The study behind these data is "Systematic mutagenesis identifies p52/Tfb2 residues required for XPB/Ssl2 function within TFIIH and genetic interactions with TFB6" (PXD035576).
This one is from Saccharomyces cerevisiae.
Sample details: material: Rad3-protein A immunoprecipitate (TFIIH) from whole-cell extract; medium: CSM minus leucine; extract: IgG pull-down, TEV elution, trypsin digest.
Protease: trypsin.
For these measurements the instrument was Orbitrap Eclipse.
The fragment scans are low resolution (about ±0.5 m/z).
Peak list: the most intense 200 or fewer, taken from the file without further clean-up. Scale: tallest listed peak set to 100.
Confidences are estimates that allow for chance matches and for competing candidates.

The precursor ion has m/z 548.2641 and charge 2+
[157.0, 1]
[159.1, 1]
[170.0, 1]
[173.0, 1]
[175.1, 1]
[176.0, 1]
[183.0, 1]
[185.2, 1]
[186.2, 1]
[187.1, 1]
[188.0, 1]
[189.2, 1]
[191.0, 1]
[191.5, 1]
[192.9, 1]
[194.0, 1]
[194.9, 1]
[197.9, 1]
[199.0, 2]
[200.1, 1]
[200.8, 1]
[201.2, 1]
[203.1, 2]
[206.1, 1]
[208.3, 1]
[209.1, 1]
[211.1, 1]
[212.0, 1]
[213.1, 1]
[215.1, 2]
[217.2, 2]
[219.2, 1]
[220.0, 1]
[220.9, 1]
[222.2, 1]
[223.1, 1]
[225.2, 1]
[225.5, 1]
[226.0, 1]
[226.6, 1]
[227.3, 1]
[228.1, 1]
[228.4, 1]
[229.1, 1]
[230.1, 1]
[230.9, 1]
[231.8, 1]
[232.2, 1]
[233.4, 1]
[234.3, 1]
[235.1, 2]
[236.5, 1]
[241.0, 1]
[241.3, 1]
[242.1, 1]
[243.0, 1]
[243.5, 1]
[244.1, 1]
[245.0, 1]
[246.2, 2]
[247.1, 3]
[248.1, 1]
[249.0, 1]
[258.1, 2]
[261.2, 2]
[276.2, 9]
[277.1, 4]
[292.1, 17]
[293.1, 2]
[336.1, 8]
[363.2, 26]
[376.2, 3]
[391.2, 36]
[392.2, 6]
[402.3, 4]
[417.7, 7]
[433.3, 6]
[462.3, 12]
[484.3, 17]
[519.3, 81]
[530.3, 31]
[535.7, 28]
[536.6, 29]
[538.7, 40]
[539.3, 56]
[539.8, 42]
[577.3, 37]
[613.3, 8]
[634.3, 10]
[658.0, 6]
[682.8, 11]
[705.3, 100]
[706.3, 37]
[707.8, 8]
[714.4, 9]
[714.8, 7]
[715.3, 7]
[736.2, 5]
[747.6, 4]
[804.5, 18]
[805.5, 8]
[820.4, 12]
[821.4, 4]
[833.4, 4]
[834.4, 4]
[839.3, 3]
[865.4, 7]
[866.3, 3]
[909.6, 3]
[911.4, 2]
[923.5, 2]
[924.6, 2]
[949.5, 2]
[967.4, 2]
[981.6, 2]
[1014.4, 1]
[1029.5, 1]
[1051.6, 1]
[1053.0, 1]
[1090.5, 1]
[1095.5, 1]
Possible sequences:
1) AGYVWGADTR | confident
Precursor mass error: -0.8 ppm | Explained intensity: 58% | Source protein: Protein SCP160 (SCP160, P06105) | Residues: 1154-1163 | Taxon: Saccharomyces cerevisiae | Residues the ladder does not order: A1-G2, A7-D8, T9-R10
Ion assignments: y2+ at 276.2; b3+ at 292.1; a4+ at 363.2; y3+ or b4+ at 391.2; y4+ at 462.3; y8++ at 484.3; y5+ at 519.3; prec-H2O++ at 539.3; b5+ at 577.3; b6+ at 634.3; y6+ at 705.3; y6+ 13C at 706.3; y7+ at 804.5; y7+ 13C at 805.5; b8+ at 820.4; b8+ 13C at 821.4; y8-H2O+ at 949.5; y8+ at 967.4